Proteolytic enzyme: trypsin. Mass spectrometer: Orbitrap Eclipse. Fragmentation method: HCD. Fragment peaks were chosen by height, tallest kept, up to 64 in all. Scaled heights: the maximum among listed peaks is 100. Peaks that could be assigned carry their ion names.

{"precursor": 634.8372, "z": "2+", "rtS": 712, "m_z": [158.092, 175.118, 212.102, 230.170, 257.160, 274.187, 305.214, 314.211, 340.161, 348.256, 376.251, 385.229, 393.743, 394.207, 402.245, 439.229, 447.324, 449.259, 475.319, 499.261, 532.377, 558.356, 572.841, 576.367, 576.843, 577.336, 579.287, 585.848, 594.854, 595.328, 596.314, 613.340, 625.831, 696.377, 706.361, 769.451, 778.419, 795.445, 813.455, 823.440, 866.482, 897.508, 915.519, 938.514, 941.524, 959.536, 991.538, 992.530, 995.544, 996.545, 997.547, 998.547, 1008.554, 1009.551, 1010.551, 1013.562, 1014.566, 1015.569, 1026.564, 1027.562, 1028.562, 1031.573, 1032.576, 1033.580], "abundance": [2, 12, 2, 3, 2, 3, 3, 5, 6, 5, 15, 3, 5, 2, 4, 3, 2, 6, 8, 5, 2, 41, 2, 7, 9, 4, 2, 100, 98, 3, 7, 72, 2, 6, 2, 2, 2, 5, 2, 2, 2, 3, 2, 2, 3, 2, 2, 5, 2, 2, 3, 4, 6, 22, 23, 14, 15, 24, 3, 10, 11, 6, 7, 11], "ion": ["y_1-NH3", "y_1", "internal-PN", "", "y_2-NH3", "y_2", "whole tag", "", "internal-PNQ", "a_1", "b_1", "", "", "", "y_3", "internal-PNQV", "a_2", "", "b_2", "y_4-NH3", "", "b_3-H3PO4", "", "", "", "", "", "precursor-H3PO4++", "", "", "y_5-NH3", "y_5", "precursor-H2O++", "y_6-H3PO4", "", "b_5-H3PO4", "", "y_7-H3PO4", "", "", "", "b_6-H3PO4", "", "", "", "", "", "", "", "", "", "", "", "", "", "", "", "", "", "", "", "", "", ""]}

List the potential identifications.
(+304.21)-AVT(+79.97)PNQVR - confident, 99%

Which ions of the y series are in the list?
y1, y2, y3 and y5.